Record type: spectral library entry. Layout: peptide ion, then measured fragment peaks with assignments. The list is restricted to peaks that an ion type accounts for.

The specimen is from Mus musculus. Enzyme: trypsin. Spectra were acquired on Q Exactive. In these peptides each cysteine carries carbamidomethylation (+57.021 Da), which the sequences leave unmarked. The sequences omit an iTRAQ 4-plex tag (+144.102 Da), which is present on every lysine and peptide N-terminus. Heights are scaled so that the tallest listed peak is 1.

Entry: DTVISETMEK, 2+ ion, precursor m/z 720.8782
145.108:0.43 (intact tag)
260.136:0.52 (b1)
291.214:1.00 (y1)
333.188:0.19 (a2)
343.173:0.19 (b2-H2O)
361.184:0.69 (b2)
402.247:0.26 (y2-H2O)
420.257:0.46 (y2)
432.258:0.46 (a3)
442.240:0.19 (b3-H2O)
460.252:0.82 (b3)
551.298:0.31 (y3)
573.338:0.19 (b4)
642.359:0.12 (b5-H2O)
652.346:0.48 (y4)
781.388:0.19 (y5)
868.421:0.82 (y6)
981.504:0.46 (y7)
1181.613:0.12 (y9)
ID confidence: 0.99

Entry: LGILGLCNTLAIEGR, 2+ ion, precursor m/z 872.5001
145.108:0.48 (intact tag)
158.092:0.13 (y1-NH3)
175.119:0.42 (y1)
230.198:0.14 (a1)
232.140:0.50 (y2)
258.193:0.26 (b1)
315.215:0.48 (b2)
361.182:0.13 (y3)
400.304:1.00 (a3)
428.299:0.91 (b3)
474.266:0.10 (y4)
541.383:0.27 (b4)
545.304:0.14 (y5)
598.405:0.31 (b5)
658.389:0.12 (y6)
711.488:0.10 (b6)
1033.510:0.32 (y9)
1146.593:0.14 (y10)
1203.615:0.87 (y11)
1316.698:0.57 (y12)
1486.805:0.33 (y14)
ID confidence: 0.99

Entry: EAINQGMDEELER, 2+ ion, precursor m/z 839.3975
145.108:0.51 (intact tag)
175.119:0.78 (y1)
246.157:0.44 (a1)
274.152:0.71 (b1)
317.194:0.18 (a2)
345.189:1.00 (b2)
417.244:0.28 (y3)
430.278:0.29 (a3)
458.273:0.43 (b3)
546.288:0.30 (y4)
572.318:0.24 (b4)
675.329:0.75 (y5)
978.421:0.40 (y8)
1089.452:0.29 (y9-NH3)
1203.496:0.21 (y10-NH3)
1220.522:0.54 (y10)
1333.605:0.18 (y11)
1404.644:0.21 (y12)
ID confidence: 0.99